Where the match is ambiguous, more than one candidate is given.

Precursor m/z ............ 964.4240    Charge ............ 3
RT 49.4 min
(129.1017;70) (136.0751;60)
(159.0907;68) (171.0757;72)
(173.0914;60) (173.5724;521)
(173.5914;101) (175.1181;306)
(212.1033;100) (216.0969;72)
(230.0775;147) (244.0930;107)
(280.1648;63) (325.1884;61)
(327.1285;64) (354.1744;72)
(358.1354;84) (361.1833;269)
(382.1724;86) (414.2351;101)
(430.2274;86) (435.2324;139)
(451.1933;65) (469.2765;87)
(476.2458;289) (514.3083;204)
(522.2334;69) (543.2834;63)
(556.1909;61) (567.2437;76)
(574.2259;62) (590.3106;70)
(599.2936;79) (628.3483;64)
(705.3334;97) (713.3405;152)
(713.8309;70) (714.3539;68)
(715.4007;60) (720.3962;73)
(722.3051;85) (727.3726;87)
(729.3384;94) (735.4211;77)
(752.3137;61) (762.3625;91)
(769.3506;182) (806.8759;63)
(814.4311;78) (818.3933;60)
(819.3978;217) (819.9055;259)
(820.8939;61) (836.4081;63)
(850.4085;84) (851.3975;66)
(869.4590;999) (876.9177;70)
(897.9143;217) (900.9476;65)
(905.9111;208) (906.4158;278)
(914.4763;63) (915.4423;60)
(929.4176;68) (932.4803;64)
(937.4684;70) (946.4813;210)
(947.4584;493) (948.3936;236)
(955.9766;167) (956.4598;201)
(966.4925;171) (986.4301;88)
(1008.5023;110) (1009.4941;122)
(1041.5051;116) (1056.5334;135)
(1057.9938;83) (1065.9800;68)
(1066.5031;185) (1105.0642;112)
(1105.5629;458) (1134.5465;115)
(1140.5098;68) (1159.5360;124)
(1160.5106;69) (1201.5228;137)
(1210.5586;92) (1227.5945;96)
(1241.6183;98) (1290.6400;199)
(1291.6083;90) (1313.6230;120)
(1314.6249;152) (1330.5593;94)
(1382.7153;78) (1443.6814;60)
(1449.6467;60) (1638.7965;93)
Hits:
* NDQDTWDYTNPN(+0.98)LSGQGDPGSNPNKR (prob. 45%)
* NDQDTWDYTN(+0.98)PNLSGQGDPGSNPNKR (prob. 20%)
* NDQDTWDYTNPNLSGQ(+0.98)GDPGSNPNKR (prob. 15%)
* NDQDTWDYTNPNLSGQGDPGSNPNKR via the M+1 peak (prob. 10%)
From protein: Heterogeneous nuclear ribonucleoprotein L (Hnrnpl, Q8R081)
Ions assigned (best match): 136.0751 Imm-Y | 159.0907 Imm-W | 175.1181 y1 | 230.0775 b2 | 327.1285 int. NPN(+0.98) | 358.1354 b3 | 435.2324 y8 2+ | 514.3083 y4 | 556.1909 b5-H2O | 628.3483 y5 | 705.3334 y14-NH3 2+ | 762.3625 y15-H2O 2+ | 819.9055 y16 2+ | 869.4590 y8 | 876.9177 y17 2+ | 966.4925 y9-H2O | 1041.5051 y10 | 1066.5031 y20 2+ | 1159.5360 y21 2+ | 1201.5228 y22-NH3 2+ | 1313.6230 y13 | 1314.6249 y13 13C | 1638.7965 y16

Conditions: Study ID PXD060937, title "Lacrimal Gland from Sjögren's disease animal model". The analysed material came from Mus musculus. Lacrimal glands lysed in 8 M urea buffer, sonicated; 200 µg protein digested with trypsin/Lys-C on S-Trap; nanoLC (C18, 120 min gradient) on Orbitrap Fusion, DDA top-20 HCD, label-free quantitation. Sample conditions: material: lacrimal gland; strain: NOR/LtJ (NOD-derived); health: Sjögren's disease model (dry eye); time: 38 weeks of age; extract: urea lysate, S-Trap tryptic digest. Protein cleavage by trypsin. Mass spectrometer: Orbitrap Fusion ETD. Fragmentation method: HCD.